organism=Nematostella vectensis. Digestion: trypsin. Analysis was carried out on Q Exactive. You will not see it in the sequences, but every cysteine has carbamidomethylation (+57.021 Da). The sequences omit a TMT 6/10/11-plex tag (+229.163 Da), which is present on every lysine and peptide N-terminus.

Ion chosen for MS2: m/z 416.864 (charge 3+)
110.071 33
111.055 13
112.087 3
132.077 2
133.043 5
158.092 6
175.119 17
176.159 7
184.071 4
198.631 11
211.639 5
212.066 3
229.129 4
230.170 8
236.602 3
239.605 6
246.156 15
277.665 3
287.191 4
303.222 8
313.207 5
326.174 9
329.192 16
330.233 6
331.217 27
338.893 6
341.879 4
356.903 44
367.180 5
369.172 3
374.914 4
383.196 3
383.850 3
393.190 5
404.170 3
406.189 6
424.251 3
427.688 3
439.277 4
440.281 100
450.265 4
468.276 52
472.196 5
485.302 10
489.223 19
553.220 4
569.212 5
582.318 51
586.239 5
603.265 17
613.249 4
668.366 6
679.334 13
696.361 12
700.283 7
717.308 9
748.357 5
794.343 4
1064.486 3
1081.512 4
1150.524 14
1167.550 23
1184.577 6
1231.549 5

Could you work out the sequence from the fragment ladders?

The precursor m/z of 416.864 at charge 3+ translates to a neutral mass of 1247.570 Da.

y series, C-terminal residue first, counted from water plus a proton (19.018):
y1 175.119: +156.101 = R
y2 246.156: +71.037 = A
y3 393.190: +147.034 = M(+15.99)
y4 553.220: +160.030 = C(+57.02)
From the last y ion up to MH+: 695.36 = a stretch that the mass alone does not identify

Series: b; read from: N-terminus; start: a proton (1.007):
b1 331.217: +330.210 = T with the terminal +229.16
b2 468.276: +137.059 = H
b3 582.318: +114.042 = N
b4 696.361: +114.043 = N

This spectrum was matched to THNNCM[Oxidation]AR, which has a computed mass of 1247.570 Da.

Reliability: 99%
Annotation:
- 110.071: imm H
- 112.087: imm R-NH3
- 133.043: imm C(cam)
- 158.092: y1-NH3
- 175.119: y1
- 229.129: y2-NH3
- 230.170: intact tag
- 246.156: y2
- 303.222: a1
- 329.192: y3-CH4SO
- 331.217: b1
- 393.190: y3
- 440.281: a2
- 450.265: b2-H2O
- 468.276: b2
- 489.223: y4-CH4SO
- 553.220: y4
- 582.318: b3
- 603.265: y5-CH4SO
- 668.366: a4
- 679.334: b4-NH3
- 696.361: b4
- 717.308: y6-CH4SO